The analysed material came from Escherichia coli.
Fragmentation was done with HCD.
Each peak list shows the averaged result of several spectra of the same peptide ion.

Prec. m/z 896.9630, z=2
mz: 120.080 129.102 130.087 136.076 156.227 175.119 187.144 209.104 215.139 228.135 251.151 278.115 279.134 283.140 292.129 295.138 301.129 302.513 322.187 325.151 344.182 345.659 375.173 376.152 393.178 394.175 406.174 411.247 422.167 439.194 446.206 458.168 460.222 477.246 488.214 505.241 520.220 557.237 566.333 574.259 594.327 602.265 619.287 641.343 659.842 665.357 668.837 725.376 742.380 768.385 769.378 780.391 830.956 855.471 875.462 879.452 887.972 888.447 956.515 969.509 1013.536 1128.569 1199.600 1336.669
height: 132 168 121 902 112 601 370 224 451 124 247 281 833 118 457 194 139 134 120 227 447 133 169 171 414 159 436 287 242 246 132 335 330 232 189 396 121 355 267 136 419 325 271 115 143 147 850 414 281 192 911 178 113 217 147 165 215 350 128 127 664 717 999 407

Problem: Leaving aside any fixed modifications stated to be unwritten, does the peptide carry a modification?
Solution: Negative.

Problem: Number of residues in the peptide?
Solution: Number of residues: 16.

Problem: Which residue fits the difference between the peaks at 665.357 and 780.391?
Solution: The interval measures 115.034 and matches aspartate (D), residue mass 115.027.

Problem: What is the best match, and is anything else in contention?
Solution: TLELHADGTLTTEVHR
Confidence in the match: 99%

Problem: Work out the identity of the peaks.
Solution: y1+ (175.12), y3+ (411.25), y5+ (641.34), y6+ (742.38), y7+ (855.47), y8+ (956.52), y9+ (1013.54), y10+ (1128.57), y11+ (1199.60), y12+ (1336.67), y12++ (668.84), y13++ (725.38), b2+ (215.14), b3+ (344.18), b5+ (594.33), b6+ (665.36), b7+ (780.39), a2+ (187.14), a5+ (566.33), precursor-H2O++ (887.97), precursor-NH3++ (888.45), HA internal (209.10), LH internal (251.15), LHA internal (322.19)

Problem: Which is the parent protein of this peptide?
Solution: 3',5'-cyclic adenosine monophosphate phosphodiesterase CpdA (cpdA, P0AEW4), residues 245 to 260.